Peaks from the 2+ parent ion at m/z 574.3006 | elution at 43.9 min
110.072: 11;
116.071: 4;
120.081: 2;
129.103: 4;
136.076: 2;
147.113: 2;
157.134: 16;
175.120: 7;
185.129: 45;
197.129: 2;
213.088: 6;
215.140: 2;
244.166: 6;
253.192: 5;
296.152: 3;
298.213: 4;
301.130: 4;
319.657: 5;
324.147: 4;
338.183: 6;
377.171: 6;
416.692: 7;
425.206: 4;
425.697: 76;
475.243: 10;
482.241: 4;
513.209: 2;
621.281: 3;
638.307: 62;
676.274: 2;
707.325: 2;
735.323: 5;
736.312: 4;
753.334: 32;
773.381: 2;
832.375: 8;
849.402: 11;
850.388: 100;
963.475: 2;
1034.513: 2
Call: LAIPN[Deamidated]YHYR (firm)
Error: +3.9 ppm
Share of listed intensity explained: 85%
Bonds covered: 8 of 8
Taxon: Homo sapiens
Neutral mass: 1146.587 Da
Matched peaks: {"110.072": "immonium H", "136.076": "immonium Y", "157.134": "a2", "175.120": "y1", "185.129": "b2", "213.088": "int PN[Deamidated]", "298.213": "b3", "301.130": "int YH", "319.657": "y4++", "338.183": "y2", "377.171": "y5++", "425.697": "y6++", "475.243": "y3", "482.241": "y7++", "513.209": "int PN[Deamidated]YH", "621.281": "y4-NH3", "638.307": "y4", "676.274": "int PN[Deamidated]YHY", "736.312": "y5-NH3", "753.334": "y5", "850.388": "y6", "963.475": "y7", "1034.513": "y8"}

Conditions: Taxon: Homo sapiens. Peptide fragmentation: HCD.